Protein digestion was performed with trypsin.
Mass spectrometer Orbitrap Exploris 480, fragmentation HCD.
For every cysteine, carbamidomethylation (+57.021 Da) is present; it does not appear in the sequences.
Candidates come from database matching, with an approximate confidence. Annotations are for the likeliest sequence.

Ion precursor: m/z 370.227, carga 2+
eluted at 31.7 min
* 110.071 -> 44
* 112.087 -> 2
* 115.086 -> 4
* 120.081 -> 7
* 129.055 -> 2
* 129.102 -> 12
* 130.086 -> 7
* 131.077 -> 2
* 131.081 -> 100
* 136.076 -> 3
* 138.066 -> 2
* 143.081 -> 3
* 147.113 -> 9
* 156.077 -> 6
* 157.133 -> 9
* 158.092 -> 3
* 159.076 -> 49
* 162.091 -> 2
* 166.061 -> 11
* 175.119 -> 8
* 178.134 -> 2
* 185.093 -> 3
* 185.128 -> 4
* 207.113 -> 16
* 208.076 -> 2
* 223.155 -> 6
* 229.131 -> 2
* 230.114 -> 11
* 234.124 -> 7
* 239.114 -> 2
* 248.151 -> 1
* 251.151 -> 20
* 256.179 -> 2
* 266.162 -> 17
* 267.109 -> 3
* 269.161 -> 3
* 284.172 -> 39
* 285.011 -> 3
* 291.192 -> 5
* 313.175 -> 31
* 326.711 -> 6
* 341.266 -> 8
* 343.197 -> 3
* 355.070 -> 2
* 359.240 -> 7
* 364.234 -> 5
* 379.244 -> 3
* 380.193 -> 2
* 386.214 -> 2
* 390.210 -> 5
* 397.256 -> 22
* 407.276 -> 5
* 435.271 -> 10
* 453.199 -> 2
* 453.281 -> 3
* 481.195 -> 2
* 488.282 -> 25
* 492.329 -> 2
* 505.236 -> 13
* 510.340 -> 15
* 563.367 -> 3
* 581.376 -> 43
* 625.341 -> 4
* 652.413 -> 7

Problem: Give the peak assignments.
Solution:
147.113: y1 +K
284.172: y2 +H
397.256: y3 +I
510.340: y4 +I
581.376: y5 +A
291.192: y5 2+
652.413: y6 +A
326.711: y6 2+
159.076: b2 +SA
230.114: b3 +A
343.197: b4 +I
129.102: y1-H2O
130.086: y1-NH3
266.162: y2-H2O
379.244: y3-H2O
492.329: y4-H2O
131.081: a2
115.086: internal AA-CO
143.081: internal AA
157.133: internal AI-CO
185.128: internal AI
223.155: internal IH-CO
251.151: internal IH
364.234: internal IIH
435.271: internal AIIH
110.071: Imm-H

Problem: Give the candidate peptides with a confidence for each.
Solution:
1. SAAIIHK (0.99)

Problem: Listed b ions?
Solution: b2, b3 and b4.

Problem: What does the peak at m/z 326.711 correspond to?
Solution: m/z 326.711 is labelled y6 2+, which refers to the last 6 residues (AAIIHK), charge 2+.